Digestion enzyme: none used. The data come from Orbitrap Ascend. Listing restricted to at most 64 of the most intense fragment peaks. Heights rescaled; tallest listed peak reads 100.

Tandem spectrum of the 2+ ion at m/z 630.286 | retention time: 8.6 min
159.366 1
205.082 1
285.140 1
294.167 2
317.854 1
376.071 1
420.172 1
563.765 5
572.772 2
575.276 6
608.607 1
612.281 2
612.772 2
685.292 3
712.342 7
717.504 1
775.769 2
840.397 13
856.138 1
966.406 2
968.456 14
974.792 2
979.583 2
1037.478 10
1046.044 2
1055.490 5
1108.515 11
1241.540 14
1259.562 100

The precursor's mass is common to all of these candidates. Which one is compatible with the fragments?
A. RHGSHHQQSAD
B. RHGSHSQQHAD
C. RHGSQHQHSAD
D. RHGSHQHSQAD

Candidate A: RHGSHHQQSAD.

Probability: 99%
Ion assignments: 205.082 (y2) | 294.167 (b2) | 420.172 (y4) | 563.765 (b10++) | 575.276 (b5) | 685.292 (y6) | 712.342 (b6) | 840.397 (b7) | 966.406 (y9) | 968.456 (b8) | 1037.478 (b9-H2O) | 1055.490 (b9) | 1108.515 (b10-H2O) | 1259.562 (parent)